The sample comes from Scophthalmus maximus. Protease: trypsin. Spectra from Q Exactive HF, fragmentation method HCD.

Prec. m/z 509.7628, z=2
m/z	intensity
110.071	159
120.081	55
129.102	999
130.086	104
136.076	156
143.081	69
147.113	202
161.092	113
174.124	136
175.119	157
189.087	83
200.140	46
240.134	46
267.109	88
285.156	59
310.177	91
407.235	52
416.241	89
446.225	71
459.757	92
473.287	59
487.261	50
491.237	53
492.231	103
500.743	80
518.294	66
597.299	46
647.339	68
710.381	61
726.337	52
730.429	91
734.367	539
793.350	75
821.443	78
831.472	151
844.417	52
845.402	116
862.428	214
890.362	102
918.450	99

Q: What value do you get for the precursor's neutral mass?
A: Multiplying (m/z − 1.00728) by 2 gives a neutral mass of 1017.511 Da.

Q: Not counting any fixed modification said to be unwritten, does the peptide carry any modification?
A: Yes (carbamidomethylation on the N-terminus).

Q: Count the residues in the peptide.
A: Residue count: 8.

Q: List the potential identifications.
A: (cam)-VQSELTER - 85%; alternatively none of these - 15%

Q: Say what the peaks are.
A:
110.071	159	unassigned
120.081	55	unassigned
129.102	999	a1
130.086	104	unassigned
136.076	156	unassigned
143.081	69	unassigned
147.113	202	unassigned
161.092	113	unassigned
174.124	136	unassigned
175.119	157	y1
189.087	83	unassigned
200.140	46	unassigned
240.134	46	unassigned
267.109	88	unassigned
285.156	59	b2
310.177	91	unassigned
407.235	52	unassigned
416.241	89	unassigned
446.225	71	unassigned
459.757	92	unassigned
473.287	59	unassigned
487.261	50	unassigned
491.237	53	unassigned
492.231	103	unassigned
500.743	80	unassigned
518.294	66	y4
597.299	46	unassigned
647.339	68	y5
710.381	61	unassigned
726.337	52	unassigned
730.429	91	unassigned
734.367	539	y6
793.350	75	unassigned
821.443	78	unassigned
831.472	151	unassigned
844.417	52	unassigned
845.402	116	y7-NH3
862.428	214	y7
890.362	102	unassigned
918.450	99	unassigned

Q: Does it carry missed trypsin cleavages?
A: Missed sites: 0.

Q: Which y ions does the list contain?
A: y1, y4, y5, y6 and y7.

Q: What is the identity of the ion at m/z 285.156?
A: The peak at m/z 285.156 is the ion b2, which here means the first 2 residues (VQ), charge 1+.

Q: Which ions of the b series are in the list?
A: b2.